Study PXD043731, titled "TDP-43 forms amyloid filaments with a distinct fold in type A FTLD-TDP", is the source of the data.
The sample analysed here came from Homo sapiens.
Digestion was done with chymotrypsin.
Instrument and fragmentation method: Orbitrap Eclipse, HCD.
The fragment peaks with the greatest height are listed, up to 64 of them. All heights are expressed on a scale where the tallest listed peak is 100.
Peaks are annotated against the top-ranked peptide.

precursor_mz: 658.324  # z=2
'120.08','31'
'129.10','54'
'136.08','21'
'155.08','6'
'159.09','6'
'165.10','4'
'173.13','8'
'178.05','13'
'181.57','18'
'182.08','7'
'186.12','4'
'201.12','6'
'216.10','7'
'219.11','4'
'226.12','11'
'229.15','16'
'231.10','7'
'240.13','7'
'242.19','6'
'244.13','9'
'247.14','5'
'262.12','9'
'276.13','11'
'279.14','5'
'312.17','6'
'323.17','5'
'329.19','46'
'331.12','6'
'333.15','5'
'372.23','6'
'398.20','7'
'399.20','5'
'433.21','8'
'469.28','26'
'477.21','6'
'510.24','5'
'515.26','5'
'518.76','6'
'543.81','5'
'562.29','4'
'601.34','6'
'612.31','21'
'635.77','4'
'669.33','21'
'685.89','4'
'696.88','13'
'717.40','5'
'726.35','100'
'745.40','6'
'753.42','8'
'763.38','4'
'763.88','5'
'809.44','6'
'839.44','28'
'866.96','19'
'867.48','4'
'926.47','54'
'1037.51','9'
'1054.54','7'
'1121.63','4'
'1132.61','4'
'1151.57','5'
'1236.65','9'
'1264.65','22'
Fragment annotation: 329.19 -> y3; 515.26 -> y5; 612.31 -> y6; 669.33 -> y7; 726.35 -> y8; 839.44 -> y9; 926.47 -> y10; 1054.54 -> y11; 262.12 -> b3; 477.21 -> b5; 312.17 -> y3-NH3; 1037.51 -> y11-NH3; 518.76 -> y11-H2O²⁺; 155.08 -> internal-GP; 173.13 -> internal-SL-CO; 201.12 -> internal-SL; 216.10 -> internal-QS; 276.13 -> internal-FQ; 333.15 -> internal-GFQ; 120.08 -> imm F
Proposed peptides:
  GGFQSLGGPGEPGR (99%)
Modified residues: none
Chemical formula: C56H86N18O19
Calculated mass: 1314.6317 Da
Explained intensity: 49%
Bonds covered: 8 of 13
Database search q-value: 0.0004
Protein: Ankyrin repeat domain-containing protein 34A (ANKRD34A, Q69YU3)
Order not shown by the fragments: G1-F3, G10-E11, P12-R14